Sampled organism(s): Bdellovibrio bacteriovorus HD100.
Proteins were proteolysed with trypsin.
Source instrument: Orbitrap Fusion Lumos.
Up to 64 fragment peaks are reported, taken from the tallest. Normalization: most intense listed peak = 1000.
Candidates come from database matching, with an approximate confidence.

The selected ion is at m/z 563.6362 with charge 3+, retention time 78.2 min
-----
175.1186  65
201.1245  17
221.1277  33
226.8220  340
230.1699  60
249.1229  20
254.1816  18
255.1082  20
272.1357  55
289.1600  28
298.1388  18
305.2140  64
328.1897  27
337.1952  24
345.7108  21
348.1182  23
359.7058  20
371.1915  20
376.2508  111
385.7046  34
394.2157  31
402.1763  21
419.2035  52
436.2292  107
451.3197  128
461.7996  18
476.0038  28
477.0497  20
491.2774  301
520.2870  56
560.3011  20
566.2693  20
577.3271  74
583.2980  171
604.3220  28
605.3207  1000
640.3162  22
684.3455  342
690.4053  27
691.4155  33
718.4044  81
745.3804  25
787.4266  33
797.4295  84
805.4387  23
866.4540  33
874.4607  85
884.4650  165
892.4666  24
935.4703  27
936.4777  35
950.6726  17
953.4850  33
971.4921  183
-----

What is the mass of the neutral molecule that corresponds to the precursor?
The m/z less the proton mass (1.00728), all multiplied by 3, is 1687.887 Da.

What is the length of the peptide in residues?
12 residues.

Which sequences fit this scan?
[TMTpro]-ADNISSLTFFNR [0.99]

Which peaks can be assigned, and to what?
175.1186 = y1+ +R | 289.1600 = y2+ +N | 436.2292 = y3+ +F | 583.2980 = y4+ +F | 684.3455 = y5+ +T | 797.4295 = y6+ +L | 884.4650 = y7+ +S | 971.4921 = y8+ +S | 376.2508 = b1+ +[TMTpro]-A | 491.2774 = b2+ +D | 605.3207 = b3+ +N | 718.4044 = b4+ +I | 805.4387 = b5+ +S | 892.4666 = b6+ +S | 272.1357 = y2-NH3+ | 419.2035 = y3-NH3+ | 566.2693 = y4-NH3+ | 866.4540 = y7-H2O+ | 953.4850 = y8-H2O+ | 787.4266 = b5-H2O+ | 874.4607 = b6-H2O+ | 577.3271 = a3+ | 690.4053 = a4+ | 201.1245 = IS internal | 221.1277 = TF-CO internal | 249.1229 = TF internal | 305.2140 = whole tag

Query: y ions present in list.
y1, y2, y3, y4, y5, y6, y7 and y8.